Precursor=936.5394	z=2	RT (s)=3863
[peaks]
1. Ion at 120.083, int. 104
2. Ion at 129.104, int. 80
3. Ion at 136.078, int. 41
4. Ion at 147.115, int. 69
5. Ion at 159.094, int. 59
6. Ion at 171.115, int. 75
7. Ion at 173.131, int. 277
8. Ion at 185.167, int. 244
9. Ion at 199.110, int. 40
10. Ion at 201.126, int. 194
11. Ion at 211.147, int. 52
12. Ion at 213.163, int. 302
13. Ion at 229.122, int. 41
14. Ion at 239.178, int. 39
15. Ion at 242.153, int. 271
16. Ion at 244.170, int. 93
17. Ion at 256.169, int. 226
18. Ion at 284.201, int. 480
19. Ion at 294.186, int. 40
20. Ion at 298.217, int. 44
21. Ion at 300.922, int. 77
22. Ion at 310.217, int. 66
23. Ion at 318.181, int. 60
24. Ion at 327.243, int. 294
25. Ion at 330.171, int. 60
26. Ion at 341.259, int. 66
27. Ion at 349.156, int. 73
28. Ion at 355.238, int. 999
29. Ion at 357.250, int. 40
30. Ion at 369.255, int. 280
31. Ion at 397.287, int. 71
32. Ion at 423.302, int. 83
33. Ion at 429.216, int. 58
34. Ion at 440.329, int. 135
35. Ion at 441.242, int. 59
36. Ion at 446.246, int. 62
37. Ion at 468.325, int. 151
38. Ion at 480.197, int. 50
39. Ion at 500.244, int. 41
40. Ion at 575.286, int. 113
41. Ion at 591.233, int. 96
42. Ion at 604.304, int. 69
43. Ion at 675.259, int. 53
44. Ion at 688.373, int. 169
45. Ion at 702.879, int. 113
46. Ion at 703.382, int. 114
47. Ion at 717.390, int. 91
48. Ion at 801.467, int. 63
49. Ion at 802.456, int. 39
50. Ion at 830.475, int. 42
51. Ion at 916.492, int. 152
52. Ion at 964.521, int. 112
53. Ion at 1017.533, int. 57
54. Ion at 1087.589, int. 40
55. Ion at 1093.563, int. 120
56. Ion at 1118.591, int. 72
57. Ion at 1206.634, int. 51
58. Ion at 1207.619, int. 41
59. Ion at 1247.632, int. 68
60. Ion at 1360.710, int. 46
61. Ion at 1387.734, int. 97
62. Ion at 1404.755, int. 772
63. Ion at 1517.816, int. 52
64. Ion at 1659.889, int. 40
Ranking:
1. IVAALPTLEYILEQNGK - weak
2. IVAALPTIEYILEQNGK - weak
Mass alone cannot separate the I and L versions.
Identified fragments (first sequence): y1-H2O = 129.104, immonium Y = 136.078, y1 = 147.115, internal-VA = 171.115, a2 = 185.167, internal-PT = 199.110, internal-LP = 211.147, b2 = 213.163, internal-VAA = 242.153, internal-AAL = 256.169, b3 = 284.201, y3 = 318.181, a4 = 327.243, b4 = 355.238, y4-NH3 = 429.216, a5 = 440.329, internal-PTLE = 441.242, y4 = 446.246, b5 = 468.325, y5 = 575.286, internal-PTLEY = 604.304, y6 = 688.373, y12 2+ = 702.879, y12 2+ isotope = 703.382, internal-PTLEYI = 717.390, y7 = 801.467, y8 = 964.521, y9 = 1093.563, y12-NH3 = 1387.734, y12 = 1404.755

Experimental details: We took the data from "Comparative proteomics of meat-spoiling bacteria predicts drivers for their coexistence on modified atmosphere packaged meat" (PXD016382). The sample was digested using trypsin. MS instrument: Q Exactive HF-X | fragmentation: HCD.